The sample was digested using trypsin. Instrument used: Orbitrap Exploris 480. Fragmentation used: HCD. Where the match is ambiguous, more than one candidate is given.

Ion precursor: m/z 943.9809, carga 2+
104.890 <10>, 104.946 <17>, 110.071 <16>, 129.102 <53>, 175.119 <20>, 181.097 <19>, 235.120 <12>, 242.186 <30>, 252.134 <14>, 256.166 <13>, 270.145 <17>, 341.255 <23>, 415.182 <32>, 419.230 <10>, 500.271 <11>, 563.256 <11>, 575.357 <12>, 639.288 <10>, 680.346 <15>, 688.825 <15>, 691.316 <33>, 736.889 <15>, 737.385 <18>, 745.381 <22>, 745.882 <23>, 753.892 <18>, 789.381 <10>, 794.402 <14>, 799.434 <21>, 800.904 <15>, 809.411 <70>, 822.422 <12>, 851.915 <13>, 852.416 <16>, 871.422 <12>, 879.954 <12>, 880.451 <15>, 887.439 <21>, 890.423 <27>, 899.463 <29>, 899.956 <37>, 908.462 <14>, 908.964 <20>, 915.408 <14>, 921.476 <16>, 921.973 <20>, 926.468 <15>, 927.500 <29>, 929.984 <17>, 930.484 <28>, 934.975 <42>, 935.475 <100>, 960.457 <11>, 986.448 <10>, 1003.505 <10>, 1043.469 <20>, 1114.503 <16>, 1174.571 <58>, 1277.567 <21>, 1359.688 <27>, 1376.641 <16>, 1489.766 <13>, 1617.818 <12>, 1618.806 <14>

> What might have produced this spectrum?
IADDLGKGNITQEELDR, 0.99

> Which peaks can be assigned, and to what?
175.119,y1
789.381,y6
890.423,y7
1003.505,y8
1174.571,y10
1359.688,y12
680.346,y12++
736.889,y13++
794.402,y14++
851.915,y15++
887.439,y16++
415.182,b4
934.975,p-H2O++
737.385,y13++ isotope
852.416,y15++ isotope